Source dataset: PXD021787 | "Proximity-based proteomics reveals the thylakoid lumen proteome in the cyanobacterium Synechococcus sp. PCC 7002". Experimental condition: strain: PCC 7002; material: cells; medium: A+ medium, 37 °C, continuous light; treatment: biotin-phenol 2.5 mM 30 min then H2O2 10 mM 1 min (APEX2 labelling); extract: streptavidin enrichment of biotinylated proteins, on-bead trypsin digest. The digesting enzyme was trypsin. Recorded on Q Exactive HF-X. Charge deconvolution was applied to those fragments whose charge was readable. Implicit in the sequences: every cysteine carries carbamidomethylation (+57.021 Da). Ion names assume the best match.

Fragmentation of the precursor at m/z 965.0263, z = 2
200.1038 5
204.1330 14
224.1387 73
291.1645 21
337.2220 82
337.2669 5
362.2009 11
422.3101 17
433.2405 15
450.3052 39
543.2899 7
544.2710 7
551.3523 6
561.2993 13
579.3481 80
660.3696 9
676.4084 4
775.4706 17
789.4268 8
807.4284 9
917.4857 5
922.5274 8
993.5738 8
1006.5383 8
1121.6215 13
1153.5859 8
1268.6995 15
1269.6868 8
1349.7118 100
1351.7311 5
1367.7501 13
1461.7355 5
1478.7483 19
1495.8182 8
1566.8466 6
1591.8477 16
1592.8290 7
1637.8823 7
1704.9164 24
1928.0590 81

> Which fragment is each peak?
204.1330 y(2) | 291.1645 y(3) | 362.2009 y(4) | 433.2405 y(5) | 543.2899 y(6)-H2O | 544.2710 y(6)-NH3 | 561.2993 y(6) | 660.3696 y(7) | 789.4268 y(8)-H2O | 807.4284 y(8) | 917.4857 y(9)-H2O | 1006.5383 y(10) | 1153.5859 y(11) | 1269.6868 b(11) | 1349.7118 y(13) | 1351.7311 b(12)-NH3 | 1461.7355 y(14)-NH3 | 1478.7483 y(14) | 1591.8477 y(15) | 1704.9164 y(16)

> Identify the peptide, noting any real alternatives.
{"(-17.03)-QILIEPVFAQFVQAASGK": "near certain"}

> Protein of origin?
Photosystem I P700 chlorophyll a apoprotein A2 (psaB, P17155, Picosynechococcus sp.), residues 452 to 469.

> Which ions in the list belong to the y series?
y2, y3, y4, y5, y6, y7, y8, y10, y11, y13, y14, y15 and y16.

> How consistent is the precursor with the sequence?
The theoretical value, m/z 965.0277, yields a relative error of -1.4 ppm.